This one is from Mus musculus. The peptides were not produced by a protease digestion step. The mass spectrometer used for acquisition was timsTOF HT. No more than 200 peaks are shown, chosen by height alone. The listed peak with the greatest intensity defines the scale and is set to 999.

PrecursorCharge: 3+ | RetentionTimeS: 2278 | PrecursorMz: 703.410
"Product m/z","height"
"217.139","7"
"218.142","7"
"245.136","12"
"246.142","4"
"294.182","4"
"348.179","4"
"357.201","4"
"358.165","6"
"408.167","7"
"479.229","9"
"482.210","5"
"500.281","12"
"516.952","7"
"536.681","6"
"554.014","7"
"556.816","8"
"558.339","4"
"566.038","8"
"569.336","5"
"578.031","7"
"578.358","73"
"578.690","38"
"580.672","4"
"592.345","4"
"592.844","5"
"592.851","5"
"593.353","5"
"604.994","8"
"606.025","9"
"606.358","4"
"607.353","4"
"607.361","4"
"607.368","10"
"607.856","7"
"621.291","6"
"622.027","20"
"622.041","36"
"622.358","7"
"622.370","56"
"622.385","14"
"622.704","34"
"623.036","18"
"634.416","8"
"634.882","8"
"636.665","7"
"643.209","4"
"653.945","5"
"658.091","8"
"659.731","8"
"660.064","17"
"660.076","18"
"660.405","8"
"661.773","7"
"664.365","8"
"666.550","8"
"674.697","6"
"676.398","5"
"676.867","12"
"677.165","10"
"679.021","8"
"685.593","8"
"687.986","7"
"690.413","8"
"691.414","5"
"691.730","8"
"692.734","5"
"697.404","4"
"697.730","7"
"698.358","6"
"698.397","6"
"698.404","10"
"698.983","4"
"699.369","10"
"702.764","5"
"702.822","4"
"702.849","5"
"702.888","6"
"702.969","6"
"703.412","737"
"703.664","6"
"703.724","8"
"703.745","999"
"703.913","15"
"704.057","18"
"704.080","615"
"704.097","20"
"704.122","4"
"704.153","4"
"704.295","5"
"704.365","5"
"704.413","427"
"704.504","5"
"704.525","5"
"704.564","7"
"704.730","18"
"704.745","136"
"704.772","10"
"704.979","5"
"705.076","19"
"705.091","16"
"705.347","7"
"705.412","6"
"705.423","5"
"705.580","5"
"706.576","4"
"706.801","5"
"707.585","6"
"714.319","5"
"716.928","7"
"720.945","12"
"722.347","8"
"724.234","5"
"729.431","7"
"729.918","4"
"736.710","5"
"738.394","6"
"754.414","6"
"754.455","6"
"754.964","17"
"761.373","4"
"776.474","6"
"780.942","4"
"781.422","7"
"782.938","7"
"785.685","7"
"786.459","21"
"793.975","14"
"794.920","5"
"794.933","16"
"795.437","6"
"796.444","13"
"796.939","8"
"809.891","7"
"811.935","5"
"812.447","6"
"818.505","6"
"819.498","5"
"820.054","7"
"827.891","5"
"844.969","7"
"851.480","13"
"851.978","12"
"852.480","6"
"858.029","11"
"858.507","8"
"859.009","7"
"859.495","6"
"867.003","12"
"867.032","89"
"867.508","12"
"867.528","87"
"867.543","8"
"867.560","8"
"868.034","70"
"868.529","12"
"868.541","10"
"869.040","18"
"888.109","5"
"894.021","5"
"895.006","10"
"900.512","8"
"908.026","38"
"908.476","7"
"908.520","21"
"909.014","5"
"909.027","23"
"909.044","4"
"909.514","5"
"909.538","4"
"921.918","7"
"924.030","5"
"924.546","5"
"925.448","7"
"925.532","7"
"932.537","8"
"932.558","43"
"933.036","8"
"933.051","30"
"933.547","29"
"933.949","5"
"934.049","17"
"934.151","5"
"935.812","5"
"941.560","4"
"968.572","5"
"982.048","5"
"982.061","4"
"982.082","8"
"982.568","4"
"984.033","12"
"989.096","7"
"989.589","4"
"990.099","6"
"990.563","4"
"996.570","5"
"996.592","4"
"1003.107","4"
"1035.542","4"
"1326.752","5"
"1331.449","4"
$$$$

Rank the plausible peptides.
MLMPKKNRIAIYELLFK
Match confidence: 0.99
Other candidates: none close

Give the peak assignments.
[(294.18, "y2"), (812.45, "y6"), (925.53, "y7"), (996.57, "y8"), (690.41, "y11 2+"), (754.46, "y12 2+"), (818.51, "y13 2+"), (867.03, "y14 2+"), (578.36, "y14 3+"), (932.54, "y15 2+"), (989.10, "y16 2+"), (659.73, "y16 3+"), (245.14, "b2"), (500.28, "b8 2+"), (556.82, "b9 2+"), (592.35, "b10 2+"), (794.93, "b13 2+"), (851.48, "b14 2+"), (908.03, "b15 2+"), (858.03, "y14-H2O 2+"), (858.51, "y14-NH3 2+"), (924.03, "y15-NH3 2+"), (358.17, "b3-H2O"), (217.14, "a2"), (348.18, "a3"), (697.40, "precursor-H2O 3+"), (697.73, "precursor-NH3 3+"), (703.41, "precursor 3+"), (246.14, "b2 13C"), (578.69, "y14 3+ 13C"), (592.84, "b10 2+ 13C"), (592.85, "b10 2+ 13C"), (593.35, "b10 2+ 13C2"), (660.06, "y16 3+ 13C"), (660.41, "y16 3+ 13C2"), (703.75, "precursor 3+ 13C"), (704.08, "precursor 3+ 13C2"), (795.44, "b13 2+ 13C"), (851.98, "b14 2+ 13C"), (852.48, "b14 2+ 13C2"), (859.01, "y14-NH3 2+ 13C"), (867.53, "y14 2+ 13C"), (868.03, "y14 2+ 13C2"), (868.53, "y14 2+ 13C3"), (868.54, "y14 2+ 13C3"), (908.52, "b15 2+ 13C"), (909.01, "b15 2+ 13C2"), (909.03, "b15 2+ 13C2"), (909.51, "b15 2+ 13C3"), (933.04, "y15 2+ 13C"), (989.59, "y16 2+ 13C"), (990.10, "y16 2+ 13C2")]